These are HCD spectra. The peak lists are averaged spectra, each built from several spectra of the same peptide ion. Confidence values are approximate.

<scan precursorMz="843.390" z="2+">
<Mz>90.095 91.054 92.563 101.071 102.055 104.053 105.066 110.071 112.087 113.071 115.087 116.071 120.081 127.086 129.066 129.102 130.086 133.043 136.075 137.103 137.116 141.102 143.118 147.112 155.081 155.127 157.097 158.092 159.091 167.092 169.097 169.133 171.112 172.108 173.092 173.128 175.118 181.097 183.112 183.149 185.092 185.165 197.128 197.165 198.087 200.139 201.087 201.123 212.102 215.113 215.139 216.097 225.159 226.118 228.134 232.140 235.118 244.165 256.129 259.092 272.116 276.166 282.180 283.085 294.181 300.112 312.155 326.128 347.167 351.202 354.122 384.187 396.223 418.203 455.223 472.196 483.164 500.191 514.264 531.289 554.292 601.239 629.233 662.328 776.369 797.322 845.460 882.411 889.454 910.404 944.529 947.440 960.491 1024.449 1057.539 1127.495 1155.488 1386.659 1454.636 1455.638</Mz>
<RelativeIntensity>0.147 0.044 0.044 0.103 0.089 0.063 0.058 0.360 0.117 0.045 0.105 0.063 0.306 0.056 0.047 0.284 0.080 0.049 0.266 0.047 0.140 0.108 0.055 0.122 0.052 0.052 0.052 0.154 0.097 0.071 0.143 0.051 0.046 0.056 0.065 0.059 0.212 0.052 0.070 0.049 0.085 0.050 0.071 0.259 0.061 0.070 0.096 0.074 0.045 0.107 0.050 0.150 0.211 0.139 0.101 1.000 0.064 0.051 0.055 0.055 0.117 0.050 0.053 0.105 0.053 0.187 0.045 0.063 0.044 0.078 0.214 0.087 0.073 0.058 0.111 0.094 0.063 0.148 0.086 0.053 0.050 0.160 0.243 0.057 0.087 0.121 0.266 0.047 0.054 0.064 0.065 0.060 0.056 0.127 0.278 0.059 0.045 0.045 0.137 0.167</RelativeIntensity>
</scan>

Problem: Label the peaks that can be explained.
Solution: 102.055 = imm(E), 104.053 = imm(M), 112.087 = imm(R-NH3), 158.092 = y1-NH3, 175.118 = y1, 215.113 = y2-NH3, 232.140 = y2, 272.116 = a2, 282.180 = int. PAL, 283.085 = b2-NH3, 300.112 = b2, 347.167 = y3, 354.122 = b3-NH3, 396.223 = int. PALN, 418.203 = y4, 472.196 = a4, 483.164 = b4-NH3, 500.191 = b4, 514.264 = y5-NH3, 531.289 = y5, 601.239 = a5, 629.233 = b5, 662.328 = y6, 776.369 = y7, 797.322 = b7, 882.411 = a8, 889.454 = y8, 910.404 = b8, 960.491 = y9, 1024.449 = b9, 1057.539 = y10, 1127.495 = a10, 1155.488 = b10, 1386.659 = y13, 1454.636 = b13, 1455.638 = b13 isotope

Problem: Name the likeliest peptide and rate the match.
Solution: C(+39.99)RAEEPALNMLADGR, probability 99%

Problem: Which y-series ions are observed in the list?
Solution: y1, y2, y3, y4, y5, y6, y7, y8, y9, y10 and y13.

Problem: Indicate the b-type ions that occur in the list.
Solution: b2, b4, b5, b7, b8, b9, b10 and b13.